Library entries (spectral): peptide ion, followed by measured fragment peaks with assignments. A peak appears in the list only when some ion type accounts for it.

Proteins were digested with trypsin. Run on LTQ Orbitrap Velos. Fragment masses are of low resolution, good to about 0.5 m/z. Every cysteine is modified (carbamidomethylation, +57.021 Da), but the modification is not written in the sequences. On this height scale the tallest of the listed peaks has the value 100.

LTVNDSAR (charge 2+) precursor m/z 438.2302
175.10	3	y(1)
187.08	13	a(2)
197.07	4	b(2)-H2O
215.10	28	b(2)
246.17	4	y(2)
296.16	15	b(3)-H2O
331.20	13	y(6)²⁺
333.22	10	y(3)
410.28	3	b(4)-H2O
411.27	4	b(4)-NH3
428.40	59	b(4)
429.36	93	prec-H2O²⁺
448.20	11	y(4)
449.20	3	y(4)+i
543.25	5	b(5)
562.27	45	y(5)
563.25	11	y(5)+i
661.33	100	y(6)
662.33	30	y(6)+i
762.37	11	y(7)
763.36	4	y(7)+i
Certainty: confident

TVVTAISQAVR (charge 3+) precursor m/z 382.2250
173.08	23	a(2) or y(3)²⁺
175.09	8	y(1)
201.09	26	b(2)
274.14	23	y(2)
280.69	72	y(5)²⁺
293.16	14	b(6)²⁺
336.76	37	b(7)²⁺
345.23	45	y(3)
423.37	11	y(8)²⁺
436.34	27	b(9)²⁺
454.26	15	b(5)-H2O
472.53	100	y(9)²⁺
473.27	68	y(4)
474.28	11	y(4)+i
543.24	6	y(5)-NH3
560.30	35	y(5)
561.27	12	y(5)+i
567.31	15	b(6)-H2O
585.31	35	b(6)
586.35	7	b(6)+i
Certainty: confident